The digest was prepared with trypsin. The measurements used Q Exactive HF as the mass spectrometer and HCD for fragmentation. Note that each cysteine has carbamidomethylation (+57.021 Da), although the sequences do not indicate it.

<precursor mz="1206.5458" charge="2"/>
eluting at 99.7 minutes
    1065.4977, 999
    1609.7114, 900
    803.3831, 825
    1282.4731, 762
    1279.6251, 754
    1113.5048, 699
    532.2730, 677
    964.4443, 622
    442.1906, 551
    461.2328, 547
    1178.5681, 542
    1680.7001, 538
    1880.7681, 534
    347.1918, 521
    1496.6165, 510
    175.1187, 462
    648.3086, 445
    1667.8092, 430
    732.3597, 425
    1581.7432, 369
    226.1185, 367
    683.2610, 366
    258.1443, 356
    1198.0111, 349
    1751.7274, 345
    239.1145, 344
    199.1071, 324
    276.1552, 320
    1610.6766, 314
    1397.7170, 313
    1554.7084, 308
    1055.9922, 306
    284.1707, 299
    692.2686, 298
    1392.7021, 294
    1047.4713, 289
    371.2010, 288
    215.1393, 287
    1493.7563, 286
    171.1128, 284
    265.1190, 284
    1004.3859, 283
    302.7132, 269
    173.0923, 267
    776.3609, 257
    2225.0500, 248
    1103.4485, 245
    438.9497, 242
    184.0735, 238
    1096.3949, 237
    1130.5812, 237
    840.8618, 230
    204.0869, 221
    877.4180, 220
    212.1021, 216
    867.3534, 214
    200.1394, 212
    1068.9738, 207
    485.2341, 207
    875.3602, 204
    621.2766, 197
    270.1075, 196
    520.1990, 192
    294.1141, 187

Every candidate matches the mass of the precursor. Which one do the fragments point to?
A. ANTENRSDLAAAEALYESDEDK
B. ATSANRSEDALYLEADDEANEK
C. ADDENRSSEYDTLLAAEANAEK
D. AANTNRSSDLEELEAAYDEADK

Answer: C (ADDENRSSEYDTLLAAEANAEK).

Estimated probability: 99%
Assigned peaks:
y2	276.1552
y3	347.1918
y4	461.2328
y5	532.2730
y7	732.3597
y8	803.3831
y19++	1055.9922
y20++	1113.5048
b8	875.3602
b9	1004.3859
b11	1282.4731
b12++	692.2686
b13	1496.6165
b14	1609.7114
b15++	840.8618
b20++	1068.9738
y2-H2O	258.1443
y19-NH3++	1047.4713
b6-H2O	683.2610
prec-NH3++	1198.0111